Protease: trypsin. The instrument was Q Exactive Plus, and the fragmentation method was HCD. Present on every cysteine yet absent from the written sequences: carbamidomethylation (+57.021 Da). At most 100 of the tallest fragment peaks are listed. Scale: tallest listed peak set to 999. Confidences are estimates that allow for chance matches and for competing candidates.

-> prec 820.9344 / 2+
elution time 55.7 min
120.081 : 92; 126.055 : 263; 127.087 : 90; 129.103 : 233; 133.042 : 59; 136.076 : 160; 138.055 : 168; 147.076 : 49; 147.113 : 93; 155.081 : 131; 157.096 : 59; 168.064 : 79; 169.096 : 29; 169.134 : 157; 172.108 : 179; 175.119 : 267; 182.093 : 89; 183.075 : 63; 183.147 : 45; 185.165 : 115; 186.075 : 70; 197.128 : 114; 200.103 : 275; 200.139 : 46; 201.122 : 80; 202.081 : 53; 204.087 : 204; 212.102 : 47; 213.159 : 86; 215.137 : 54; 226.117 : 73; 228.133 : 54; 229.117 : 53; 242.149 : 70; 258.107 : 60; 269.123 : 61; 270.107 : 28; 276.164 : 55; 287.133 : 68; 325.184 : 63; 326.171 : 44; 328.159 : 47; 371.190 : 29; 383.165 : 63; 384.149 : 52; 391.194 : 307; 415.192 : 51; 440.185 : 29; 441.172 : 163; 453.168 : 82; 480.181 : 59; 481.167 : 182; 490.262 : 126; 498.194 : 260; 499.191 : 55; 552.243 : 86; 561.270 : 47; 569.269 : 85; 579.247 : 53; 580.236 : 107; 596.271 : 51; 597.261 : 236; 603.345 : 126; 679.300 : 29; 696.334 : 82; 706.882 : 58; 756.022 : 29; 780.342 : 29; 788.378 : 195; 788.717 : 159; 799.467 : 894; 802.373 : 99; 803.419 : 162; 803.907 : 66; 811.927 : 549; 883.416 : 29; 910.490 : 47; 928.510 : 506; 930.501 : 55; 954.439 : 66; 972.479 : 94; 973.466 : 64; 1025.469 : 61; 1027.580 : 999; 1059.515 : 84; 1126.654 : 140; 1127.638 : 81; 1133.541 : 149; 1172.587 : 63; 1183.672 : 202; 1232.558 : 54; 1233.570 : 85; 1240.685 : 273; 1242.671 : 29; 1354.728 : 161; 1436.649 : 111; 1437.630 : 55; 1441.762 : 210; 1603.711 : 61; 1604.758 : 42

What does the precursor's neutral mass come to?
Multiplying (m/z − 1.00728) by 2 gives a neutral mass of 1639.854 Da.

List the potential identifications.
QASNGGVVEPVLVSER (secure, 99%)

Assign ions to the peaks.
y9 (1027.580); y7 (799.467); precursor-H2O^2 (811.927); y8 (928.510); y3 (391.194); b2 (200.103); y12 (1240.685); y1 (175.119); b6-NH3 (498.194); b7-NH3 (597.261); internal GV-CO (129.103); y14 (1441.762); y11 (1183.672); a2 (172.108); b5-NH3 (441.172); y13 (1354.728); internal PV-CO (169.134); y10 (1126.654); y4 (490.262); y5 (603.345); internal VL-CO (185.165); internal PV (197.128); b2-H2O (182.093); internal VL (213.159); b8-NH3 (696.334); internal VE-CO (201.122); b3 (287.133); b4-H2O (383.165); b2-NH3 (183.075); b3-H2O (269.123); internal GV (157.096); internal SN (202.081); internal VE (229.117); b4-NH3 (384.149); internal NGGV (328.159); internal VEP (326.171); b5-H2O (440.185); b3-NH3 (270.107)